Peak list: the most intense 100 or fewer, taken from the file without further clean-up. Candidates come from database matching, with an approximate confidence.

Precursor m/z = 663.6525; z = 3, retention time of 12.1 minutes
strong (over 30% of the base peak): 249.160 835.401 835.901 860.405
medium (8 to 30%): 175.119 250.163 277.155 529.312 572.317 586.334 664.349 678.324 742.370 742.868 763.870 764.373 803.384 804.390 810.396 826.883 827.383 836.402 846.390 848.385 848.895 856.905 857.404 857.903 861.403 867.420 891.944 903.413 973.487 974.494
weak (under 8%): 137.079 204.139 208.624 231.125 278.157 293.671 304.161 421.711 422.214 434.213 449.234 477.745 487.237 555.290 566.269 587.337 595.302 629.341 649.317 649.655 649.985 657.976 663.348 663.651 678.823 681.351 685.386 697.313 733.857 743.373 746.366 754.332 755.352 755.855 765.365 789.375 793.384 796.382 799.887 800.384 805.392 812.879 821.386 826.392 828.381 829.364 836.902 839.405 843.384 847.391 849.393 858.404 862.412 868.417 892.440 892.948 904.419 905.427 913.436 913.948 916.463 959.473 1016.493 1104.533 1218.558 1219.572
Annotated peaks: no ion series assigned
Putative IDs: unknown
Measured neutral mass: 1987.936 Da

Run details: Sample from Homo sapiens. Experimental condition: material: cell lysate GST pull-down; extract: GST affinity purification, tryptic peptides. The proteins underwent trypsin digestion. These are HCD spectra acquired on Q Exactive.